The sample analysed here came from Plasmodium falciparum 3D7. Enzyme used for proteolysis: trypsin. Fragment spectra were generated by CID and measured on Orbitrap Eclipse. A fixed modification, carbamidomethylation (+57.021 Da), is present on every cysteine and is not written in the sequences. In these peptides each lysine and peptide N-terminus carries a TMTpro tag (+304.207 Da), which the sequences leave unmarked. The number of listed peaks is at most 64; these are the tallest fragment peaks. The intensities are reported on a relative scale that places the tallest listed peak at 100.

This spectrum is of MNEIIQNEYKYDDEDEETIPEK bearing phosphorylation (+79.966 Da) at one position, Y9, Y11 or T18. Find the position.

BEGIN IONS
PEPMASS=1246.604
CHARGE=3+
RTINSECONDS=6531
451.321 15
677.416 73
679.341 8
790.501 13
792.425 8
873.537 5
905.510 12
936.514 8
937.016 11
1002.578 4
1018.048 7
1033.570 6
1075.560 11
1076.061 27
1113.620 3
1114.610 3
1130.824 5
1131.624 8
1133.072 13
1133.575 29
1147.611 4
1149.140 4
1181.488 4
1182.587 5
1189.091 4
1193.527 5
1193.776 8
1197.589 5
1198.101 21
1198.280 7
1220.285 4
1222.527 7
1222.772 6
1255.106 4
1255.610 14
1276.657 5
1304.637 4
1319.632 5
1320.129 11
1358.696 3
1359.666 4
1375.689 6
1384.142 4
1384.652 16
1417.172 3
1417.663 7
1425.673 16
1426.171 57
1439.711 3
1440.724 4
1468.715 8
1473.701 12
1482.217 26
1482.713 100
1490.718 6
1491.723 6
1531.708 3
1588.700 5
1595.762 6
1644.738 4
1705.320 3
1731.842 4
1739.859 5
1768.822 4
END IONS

A fit to b11 2+ at 1018.048, b12 2+ at 1075.560 and b13 2+ at 1133.072 is obtained with T18 and not with Y11. There is a fit between b10 2+ at 936.514, b12 2+ at 1075.560 and b13 2+ at 1133.072 and T18, and none between b10 2+ at 936.514, b12 2+ at 1075.560 and b13 2+ at 1133.072 and Y9. The site turns out to be T18: MNEIIQNEYKYDDEDEET[Phospho]IPEK.

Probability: 99%
Assigned peaks:
- y3, 677.42
- b13 2+ M+1, 1133.58
- b12 2+ M+1, 1076.06
- b19-H3PO4 2+, 1482.22
- b18-H3PO4 2+, 1425.67
- y1, 451.32
- b13 2+, 1133.07
- y4, 790.50
- b5, 905.51
- y18 2+, 1473.70
- b16 2+ M+1, 1320.13
- b12 2+, 1075.56
- b10 2+ M+1, 937.02
- y7-H3PO4, 1131.62
- b10 2+, 936.51
- b3, 679.34
- b4, 792.43
- b11 2+, 1018.05
- y9-H3PO4, 1375.69
- y10-H3PO4 M+1, 1491.72
- b6, 1033.57
- y10-H3PO4, 1490.72
- b14 2+, 1197.59
- y10, 1588.70
- b8, 1276.66
- y14-H3PO4 2+, 1182.59
- y5-H3PO4, 873.54
- b16 2+, 1319.63
- b9 M+1, 1440.72
- b17 2+, 1384.14
- b15 2+, 1255.11
- b7, 1147.61
- y12-H3PO4, 1768.82
- y6-H3PO4, 1002.58
- b14-NH3 2+, 1189.09
- b9, 1439.71